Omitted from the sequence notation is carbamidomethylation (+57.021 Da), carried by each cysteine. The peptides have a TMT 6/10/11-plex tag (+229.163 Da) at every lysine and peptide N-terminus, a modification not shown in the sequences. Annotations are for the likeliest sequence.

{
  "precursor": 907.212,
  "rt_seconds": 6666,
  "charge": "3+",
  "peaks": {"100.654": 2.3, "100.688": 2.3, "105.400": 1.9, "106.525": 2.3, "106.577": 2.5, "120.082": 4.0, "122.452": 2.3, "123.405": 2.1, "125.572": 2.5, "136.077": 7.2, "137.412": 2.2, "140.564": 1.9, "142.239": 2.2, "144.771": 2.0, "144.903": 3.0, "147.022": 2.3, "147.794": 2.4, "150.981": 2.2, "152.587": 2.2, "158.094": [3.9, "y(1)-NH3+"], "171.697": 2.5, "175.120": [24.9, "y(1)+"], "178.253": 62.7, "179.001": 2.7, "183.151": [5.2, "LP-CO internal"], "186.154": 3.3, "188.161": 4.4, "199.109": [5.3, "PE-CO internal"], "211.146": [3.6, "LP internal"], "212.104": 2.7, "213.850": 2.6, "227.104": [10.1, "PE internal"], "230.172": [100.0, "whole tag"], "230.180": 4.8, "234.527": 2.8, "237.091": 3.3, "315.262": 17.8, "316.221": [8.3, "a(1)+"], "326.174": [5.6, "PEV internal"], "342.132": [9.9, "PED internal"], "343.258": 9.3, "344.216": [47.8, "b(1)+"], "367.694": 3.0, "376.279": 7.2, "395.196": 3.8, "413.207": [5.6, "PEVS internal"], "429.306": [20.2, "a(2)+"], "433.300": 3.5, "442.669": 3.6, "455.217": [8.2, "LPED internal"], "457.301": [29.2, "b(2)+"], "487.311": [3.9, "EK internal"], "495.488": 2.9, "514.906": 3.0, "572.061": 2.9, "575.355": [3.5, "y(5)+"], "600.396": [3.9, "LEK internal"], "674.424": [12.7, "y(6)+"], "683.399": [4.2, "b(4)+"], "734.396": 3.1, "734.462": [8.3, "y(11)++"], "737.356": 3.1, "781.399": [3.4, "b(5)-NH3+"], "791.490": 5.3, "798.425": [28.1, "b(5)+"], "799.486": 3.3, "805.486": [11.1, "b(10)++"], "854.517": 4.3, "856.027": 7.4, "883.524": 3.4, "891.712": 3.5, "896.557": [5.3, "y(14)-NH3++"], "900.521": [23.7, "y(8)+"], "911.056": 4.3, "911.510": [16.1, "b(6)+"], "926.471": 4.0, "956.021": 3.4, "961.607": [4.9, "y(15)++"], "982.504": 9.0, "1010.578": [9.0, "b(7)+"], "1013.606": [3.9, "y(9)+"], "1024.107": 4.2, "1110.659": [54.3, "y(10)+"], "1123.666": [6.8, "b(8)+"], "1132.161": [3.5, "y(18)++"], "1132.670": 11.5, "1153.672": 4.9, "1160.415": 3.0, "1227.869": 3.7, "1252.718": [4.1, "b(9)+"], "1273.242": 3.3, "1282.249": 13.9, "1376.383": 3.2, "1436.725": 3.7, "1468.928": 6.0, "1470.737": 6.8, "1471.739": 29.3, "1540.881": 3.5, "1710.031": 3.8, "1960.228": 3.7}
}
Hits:
1) NLPEDLVLEKPLPEVSVTIR [confident, 99%]
Mods: only the fixed ones
Monoisotopic mass: 2718.5937 Da
Matched intensity: 58%
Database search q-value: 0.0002
Protein match: YbbR family protein (Dhaf_0833, B8FX10)
Protein positions: 332-351
Taxon: Desulfitobacterium hafniense
Observed mass: 2718.614 Da
Residues the ladder does not order: P3-E4, P13-E14, S16-I19

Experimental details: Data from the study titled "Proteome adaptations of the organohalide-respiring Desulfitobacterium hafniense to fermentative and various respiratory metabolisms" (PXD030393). The biological material was derived from Desulfitobacterium hafniense DCB-2. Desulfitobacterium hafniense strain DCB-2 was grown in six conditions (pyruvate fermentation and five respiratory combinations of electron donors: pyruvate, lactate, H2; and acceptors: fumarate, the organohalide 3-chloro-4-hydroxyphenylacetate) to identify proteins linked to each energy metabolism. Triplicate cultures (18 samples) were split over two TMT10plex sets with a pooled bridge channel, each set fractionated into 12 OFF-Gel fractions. Sample conditions: strain: DCB-2; material: cells; extract: OFF-Gel peptide fraction; fraction: 02. The enzyme used for digestion was trypsin. Spectra were acquired by HCD fragmentation; the instrument was Orbitrap Fusion Lumos.